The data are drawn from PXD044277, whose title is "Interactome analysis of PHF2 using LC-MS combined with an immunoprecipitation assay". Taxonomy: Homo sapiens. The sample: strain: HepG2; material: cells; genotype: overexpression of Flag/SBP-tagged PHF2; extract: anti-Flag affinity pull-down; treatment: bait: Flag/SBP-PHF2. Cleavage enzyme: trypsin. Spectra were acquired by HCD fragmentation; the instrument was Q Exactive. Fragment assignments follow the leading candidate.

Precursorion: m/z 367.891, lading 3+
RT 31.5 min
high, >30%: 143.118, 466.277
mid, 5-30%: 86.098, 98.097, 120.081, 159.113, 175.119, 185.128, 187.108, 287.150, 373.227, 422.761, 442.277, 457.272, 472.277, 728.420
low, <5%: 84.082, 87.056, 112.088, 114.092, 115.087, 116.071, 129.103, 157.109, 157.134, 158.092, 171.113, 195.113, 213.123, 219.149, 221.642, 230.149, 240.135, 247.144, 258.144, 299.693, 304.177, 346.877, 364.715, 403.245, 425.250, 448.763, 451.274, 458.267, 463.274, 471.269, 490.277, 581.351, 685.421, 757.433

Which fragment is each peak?
143.118 [a1]; 466.277 [y8++]; 422.761 [y7++]; 86.098 [imm L/I]; 159.113 [internal SV-CO]; 175.119 [y1]; 442.277 [y4]; 373.227 [y6++]; 120.081 [imm F]; 728.420 [y6-NH3]; 457.272 [y8-H2O++]; 187.108 [internal SV]; 112.088 [imm R-NH3]; 581.351 [y5-NH3]; 364.715 [y6-NH3++]; 757.433 [b6]; 158.092 [y1-NH3]; 425.250 [y4-NH3]; 490.277 [internal SVFR]; 230.149 [a2]; 171.113 [b1]; 221.642 [y4++]; 219.149 [internal VF-CO]; 299.693 [y5++]; 240.135 [b2-H2O]; 258.144 [b2]; 247.144 [internal VF]; 157.109 [y1-H2O]; 403.245 [internal VFR]; 304.177 [internal FR]

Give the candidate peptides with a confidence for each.
[Carbamidomethyl]-ISVFRPGLR [high]